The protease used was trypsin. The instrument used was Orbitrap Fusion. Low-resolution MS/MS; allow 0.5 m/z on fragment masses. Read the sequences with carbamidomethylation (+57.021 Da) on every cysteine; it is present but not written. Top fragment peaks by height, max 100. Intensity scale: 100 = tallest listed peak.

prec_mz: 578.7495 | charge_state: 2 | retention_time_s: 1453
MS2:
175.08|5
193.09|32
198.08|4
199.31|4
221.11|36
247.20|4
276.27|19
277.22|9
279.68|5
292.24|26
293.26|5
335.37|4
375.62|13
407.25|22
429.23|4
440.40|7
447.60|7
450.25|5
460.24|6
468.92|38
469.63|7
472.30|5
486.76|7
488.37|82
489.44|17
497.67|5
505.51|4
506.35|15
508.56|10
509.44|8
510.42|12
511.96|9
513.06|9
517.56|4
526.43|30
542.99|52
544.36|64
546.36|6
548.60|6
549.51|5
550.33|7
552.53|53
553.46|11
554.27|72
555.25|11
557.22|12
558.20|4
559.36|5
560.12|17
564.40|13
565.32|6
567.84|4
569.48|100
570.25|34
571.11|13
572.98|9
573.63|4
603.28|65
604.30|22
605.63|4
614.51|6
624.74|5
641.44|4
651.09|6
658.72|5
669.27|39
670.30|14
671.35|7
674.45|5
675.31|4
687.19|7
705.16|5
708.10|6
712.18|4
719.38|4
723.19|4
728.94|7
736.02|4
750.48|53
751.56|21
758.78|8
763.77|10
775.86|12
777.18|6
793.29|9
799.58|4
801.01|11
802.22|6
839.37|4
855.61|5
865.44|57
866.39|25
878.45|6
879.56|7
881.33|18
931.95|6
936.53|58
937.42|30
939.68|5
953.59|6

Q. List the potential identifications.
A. GYADFDPDTR, very high

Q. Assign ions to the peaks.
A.
- 193.09: a(2)
- 221.11: b(2)
- 276.27: y(2)
- 292.24: b(3)
- 407.25: b(4)
- 468.92: y(8)++
- 488.37: y(4)
- 489.44: y(4) iso1
- 554.27: b(5)
- 555.25: b(5) iso1
- 569.48: p-H2O++
- 603.28: y(5)
- 604.30: y(5) iso1
- 669.27: b(6)
- 670.30: b(6) iso1
- 750.48: y(6)
- 751.56: y(6) iso1
- 865.44: y(7)
- 866.39: y(7) iso1
- 881.33: b(8)
- 936.53: y(8)
- 937.42: y(8) iso1

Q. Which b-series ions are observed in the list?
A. b2, b3, b4, b5, b6 and b8.